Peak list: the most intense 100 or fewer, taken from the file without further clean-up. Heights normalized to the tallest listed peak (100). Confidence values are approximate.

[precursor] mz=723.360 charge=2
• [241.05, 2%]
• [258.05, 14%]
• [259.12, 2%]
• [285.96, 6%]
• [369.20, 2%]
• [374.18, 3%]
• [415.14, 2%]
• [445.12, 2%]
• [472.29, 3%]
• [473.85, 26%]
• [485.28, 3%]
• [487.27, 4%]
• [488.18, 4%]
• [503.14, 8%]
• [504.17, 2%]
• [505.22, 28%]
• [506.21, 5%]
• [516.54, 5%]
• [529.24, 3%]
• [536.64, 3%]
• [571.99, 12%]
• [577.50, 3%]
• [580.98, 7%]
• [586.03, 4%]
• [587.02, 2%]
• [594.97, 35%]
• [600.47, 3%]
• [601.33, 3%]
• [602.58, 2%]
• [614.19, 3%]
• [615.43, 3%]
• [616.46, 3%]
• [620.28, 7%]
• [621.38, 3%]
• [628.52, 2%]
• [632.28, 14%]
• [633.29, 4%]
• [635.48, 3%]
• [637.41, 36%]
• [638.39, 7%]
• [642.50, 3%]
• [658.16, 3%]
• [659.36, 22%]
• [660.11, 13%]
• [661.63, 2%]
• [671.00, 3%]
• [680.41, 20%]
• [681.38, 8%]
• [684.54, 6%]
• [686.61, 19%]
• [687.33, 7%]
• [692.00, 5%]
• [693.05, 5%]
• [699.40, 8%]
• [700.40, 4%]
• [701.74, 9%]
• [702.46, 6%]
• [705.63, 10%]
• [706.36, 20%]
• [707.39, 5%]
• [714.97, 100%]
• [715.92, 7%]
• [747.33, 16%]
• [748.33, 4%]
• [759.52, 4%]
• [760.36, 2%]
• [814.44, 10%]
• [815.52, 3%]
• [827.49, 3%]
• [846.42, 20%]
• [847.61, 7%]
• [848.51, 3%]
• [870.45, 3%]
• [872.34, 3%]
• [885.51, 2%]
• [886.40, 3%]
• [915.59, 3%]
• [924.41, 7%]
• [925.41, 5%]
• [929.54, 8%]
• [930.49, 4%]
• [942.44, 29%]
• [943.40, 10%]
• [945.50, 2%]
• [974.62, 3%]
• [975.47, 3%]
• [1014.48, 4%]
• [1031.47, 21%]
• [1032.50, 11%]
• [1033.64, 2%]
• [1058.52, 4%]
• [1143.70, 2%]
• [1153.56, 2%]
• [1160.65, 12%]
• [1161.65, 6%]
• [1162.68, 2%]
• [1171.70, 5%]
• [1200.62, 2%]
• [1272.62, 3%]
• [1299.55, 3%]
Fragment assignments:
258.05 a2
374.18 y3
415.14 b3
485.28 y4-H2O
503.14 y4
504.17 y4 M+1
571.99 y10-H2O 2+
632.28 y5
633.29 y5 M+1
637.41 y11 2+
699.40 b6
700.40 b6 M+1
747.33 y6
748.33 y6 M+1
814.44 b7
815.52 b7 M+1
846.42 y7
847.61 y7 M+1
1014.48 y9-NH3
1031.47 y9
1032.50 y9 M+1
1160.65 y10
1161.65 y10 M+1
1200.62 b10
1299.55 b11
Candidate: [+57.0215]-DLEGKVDEEQVK (confidence 90%)
Modified residues: carbamidomethylation on the N-terminus
Chemical formula: C60H100N16O25
Explained intensity: 29%
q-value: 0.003
Protein match: Chaperone protein DnaK (dnaK, P17820)
Location: 522-533
Taxon: Bacillus subtilis
Measured neutral mass: 1444.705 Da
Residues the ladder does not order: G4-K5

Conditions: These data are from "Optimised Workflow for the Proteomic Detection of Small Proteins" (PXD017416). The sample analysed here came from Bacillus subtilis subsp. subtilis str. 168. Protease for the digest: trypsin. The fragments were produced by CID. Fragment m/z values are accurate only to about 0.5.